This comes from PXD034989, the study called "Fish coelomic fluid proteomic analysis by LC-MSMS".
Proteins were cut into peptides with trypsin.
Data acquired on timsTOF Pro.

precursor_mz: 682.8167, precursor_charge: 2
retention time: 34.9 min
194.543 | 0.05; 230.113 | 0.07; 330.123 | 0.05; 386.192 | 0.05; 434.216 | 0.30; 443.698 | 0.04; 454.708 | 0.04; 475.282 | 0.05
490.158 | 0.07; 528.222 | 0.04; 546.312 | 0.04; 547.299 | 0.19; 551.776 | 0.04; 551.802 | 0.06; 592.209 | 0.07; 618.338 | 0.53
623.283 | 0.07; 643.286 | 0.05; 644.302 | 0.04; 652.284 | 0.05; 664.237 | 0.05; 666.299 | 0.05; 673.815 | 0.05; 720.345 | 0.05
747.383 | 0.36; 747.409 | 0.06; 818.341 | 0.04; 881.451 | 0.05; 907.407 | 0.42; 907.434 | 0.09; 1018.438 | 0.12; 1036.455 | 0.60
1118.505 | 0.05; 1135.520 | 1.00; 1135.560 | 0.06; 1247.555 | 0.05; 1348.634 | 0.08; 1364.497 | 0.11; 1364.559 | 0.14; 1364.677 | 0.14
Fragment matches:
ion	m/z
b2	230.113
y3	434.216
EC[Carbamidomethyl]EA internal	490.158
y4	547.299
y5	618.338
y10-18^2	623.283
p-18^2	673.815
y6	747.383
b7	818.341
y7	907.407
y8-18	1018.438
y8	1036.455
y9-17	1118.505
y9	1135.520
Leading candidate: TQVEC[Carbamidomethyl]EALC[Carbamidomethyl]VR
Certainty: 0.99
Chemical formula: C54H93N17O20S2
Calculated monoisotopic mass: 1363.6224 Da
Mass error: -2.6 ppm
Intensity explained: 71%
Bond coverage: 7 of 10
Observed mass: 1363.619 Da
Stretches of unproven order: T1-Q2, C9-R11